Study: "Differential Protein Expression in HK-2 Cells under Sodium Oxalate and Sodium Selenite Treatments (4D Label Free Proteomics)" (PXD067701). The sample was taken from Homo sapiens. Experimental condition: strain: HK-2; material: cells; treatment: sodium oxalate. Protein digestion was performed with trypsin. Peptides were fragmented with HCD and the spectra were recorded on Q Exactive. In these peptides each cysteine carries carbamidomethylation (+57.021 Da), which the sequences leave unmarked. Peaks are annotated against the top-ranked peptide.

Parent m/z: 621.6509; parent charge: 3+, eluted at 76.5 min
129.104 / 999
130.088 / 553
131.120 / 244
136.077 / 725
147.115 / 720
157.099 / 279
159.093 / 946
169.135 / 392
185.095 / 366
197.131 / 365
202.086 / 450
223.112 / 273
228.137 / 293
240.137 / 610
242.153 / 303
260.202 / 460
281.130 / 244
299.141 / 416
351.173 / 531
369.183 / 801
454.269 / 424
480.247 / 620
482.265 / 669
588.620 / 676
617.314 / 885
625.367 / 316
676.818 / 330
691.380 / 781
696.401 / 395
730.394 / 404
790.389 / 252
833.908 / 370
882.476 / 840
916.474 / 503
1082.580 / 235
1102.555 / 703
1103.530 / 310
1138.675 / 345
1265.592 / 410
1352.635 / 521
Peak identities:
y1-H2O	129.104
imm W	159.093
y5	617.314
imm Y	136.077
y1	147.115
y9	1102.555
y15(3+)	588.620
y4	480.247
y1-NH3	130.088
y11	1352.635
y7	916.474
y10	1265.592
y6	730.394
a2	169.135
y14(2+)	833.908
int(PS)	185.095
b2	197.131
y11(2+)	676.818
int(NL)	228.137
int(PS-CO)	157.099
y13(2+)	790.389
First choice: VPSNLSYGEWLHGFEK
Conf.: very strong
PTMs: none; Chemical formula: C87H123N21O25; Mass error: +16.6 ppm; Share of listed intensity explained: 57%; Bonds covered: 11 of 15; Termini: one end was not made by the enzyme; Order not shown by the fragments: N4-L5, G8-E9, G13-E15